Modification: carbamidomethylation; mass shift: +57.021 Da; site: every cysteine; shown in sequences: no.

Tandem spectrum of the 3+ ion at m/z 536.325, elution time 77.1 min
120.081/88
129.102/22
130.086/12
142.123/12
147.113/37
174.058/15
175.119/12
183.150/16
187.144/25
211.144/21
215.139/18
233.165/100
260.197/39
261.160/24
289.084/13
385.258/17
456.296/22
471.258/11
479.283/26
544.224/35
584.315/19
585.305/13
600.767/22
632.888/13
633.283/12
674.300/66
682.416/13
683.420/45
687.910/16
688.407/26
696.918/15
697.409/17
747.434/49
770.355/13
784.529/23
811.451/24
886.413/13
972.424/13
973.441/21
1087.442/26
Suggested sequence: LTQTEHLGALLAVLK (prob. 90%)
Mods: none
Formula: C73H127N19O21
Calculated monoisotopic mass: 1605.9454 Da
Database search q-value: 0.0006
Protein match: HEAT repeat-containing protein 6 (Heatr6, Q6P1G0)
Protein positions: 253-267
Taxon: Mus musculus
Interpreted peaks:
120.081/88 = ?
129.102/22 = y1-H2O
130.086/12 = y1-NH3
142.123/12 = ?
147.113/37 = y1
174.058/15 = ?
175.119/12 = ?
183.150/16 = ?
187.144/25 = a2
211.144/21 = ?
215.139/18 = b2
233.165/100 = ?
260.197/39 = y2
261.160/24 = ?
289.084/13 = ?
385.258/17 = ?
456.296/22 = ?
471.258/11 = ?
479.283/26 = ?
544.224/35 = ?
584.315/19 = ?
585.305/13 = ?
600.767/22 = ?
632.888/13 = y12 2+
633.283/12 = ?
674.300/66 = ?
682.416/13 = ?
683.420/45 = ?
687.910/16 = y13-H2O 2+
688.407/26 = y13-NH3 2+
696.918/15 = y13 2+
697.409/17 = ?
747.434/49 = y14 2+
770.355/13 = ?
784.529/23 = y8
811.451/24 = ?
886.413/13 = ?
972.424/13 = ?
973.441/21 = ?
1087.442/26 = ?

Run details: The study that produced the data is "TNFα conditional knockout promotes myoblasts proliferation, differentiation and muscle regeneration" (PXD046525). The sample was prepared from Mus musculus. Conditions of this sample: material: primary myoblasts; genotype: floxed control (Tnf flox); time: 2 days differentiation; extract: cytoplasmic protein fraction. The proteins had been digested by trypsin. Spectra from Orbitrap Exploris 480, fragmentation method HCD.